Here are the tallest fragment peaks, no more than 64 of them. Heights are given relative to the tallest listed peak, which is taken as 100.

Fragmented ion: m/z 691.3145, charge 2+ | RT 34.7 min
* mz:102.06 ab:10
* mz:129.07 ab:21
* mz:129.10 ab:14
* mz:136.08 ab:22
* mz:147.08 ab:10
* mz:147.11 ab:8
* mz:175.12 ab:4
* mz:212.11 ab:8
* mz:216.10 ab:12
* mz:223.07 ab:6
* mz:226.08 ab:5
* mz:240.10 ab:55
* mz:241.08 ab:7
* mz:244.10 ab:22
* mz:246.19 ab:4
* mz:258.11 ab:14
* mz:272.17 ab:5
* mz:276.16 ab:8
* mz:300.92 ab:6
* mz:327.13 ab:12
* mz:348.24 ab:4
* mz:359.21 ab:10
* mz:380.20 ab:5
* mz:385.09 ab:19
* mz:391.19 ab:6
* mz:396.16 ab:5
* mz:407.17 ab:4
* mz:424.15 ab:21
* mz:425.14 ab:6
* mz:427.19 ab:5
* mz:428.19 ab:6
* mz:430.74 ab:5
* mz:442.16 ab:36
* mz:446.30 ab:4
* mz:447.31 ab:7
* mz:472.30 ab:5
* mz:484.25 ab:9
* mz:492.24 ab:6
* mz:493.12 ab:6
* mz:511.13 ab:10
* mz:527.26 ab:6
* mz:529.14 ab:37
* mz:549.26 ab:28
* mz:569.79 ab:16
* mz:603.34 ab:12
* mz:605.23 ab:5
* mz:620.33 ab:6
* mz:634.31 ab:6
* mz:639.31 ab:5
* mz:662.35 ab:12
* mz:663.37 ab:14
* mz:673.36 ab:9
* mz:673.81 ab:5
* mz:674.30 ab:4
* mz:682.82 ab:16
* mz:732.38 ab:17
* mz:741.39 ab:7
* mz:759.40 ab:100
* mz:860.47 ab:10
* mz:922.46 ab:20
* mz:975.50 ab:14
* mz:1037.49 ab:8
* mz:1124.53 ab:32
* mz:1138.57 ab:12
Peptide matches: {"EQSDYPLGTDEK": "highly likely, 90%"}
Molecular formula: C58H88N14O25
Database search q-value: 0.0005
Source protein: 3'-5' exonuclease DinG (dinG, A0AAW9K8G3)
Residues: 240-251
Residues whose order the peaks leave open: E1-Q2
Peak labels: 102.06 [a1] | 129.10 [y1-H2O] | 136.08 [immonium Y] | 147.11 [y1] | 216.10 [int(QS)] | 240.10 [b2-H2O] | 241.08 [b2-NH3] | 258.11 [b2] | 276.16 [y2] | 327.13 [b3-H2O] | 380.20 [y7 2+] | 391.19 [y3] | 442.16 [b4-H2O] | 484.25 [int(PLGTD)] | 492.24 [y4] | 549.26 [y5] | 605.23 [b5-H2O] | 662.35 [y6] | 741.39 [y7-H2O] | 759.40 [y7] | 922.46 [y8] | 1037.49 [y9] | 1124.53 [y10]
Likely co-fragmented peptide: NEYDKEMLSPR [z=2] - 175.12 [y1] | 244.10 [b2] | 272.17 [y2] | 359.21 [y3] | 603.34 [y5] | 732.38 [y6] | 860.47 [y7] | 975.50 [y8] | 1138.57 [y9]

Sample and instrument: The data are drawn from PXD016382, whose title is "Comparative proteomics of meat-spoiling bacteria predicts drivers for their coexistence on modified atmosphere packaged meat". Sample conditions: material: bacterial cells; medium: meat simulation medium; time: exponential growth phase. enzyme=trypsin. Spectra were acquired by HCD fragmentation; the instrument was Q Exactive HF-X.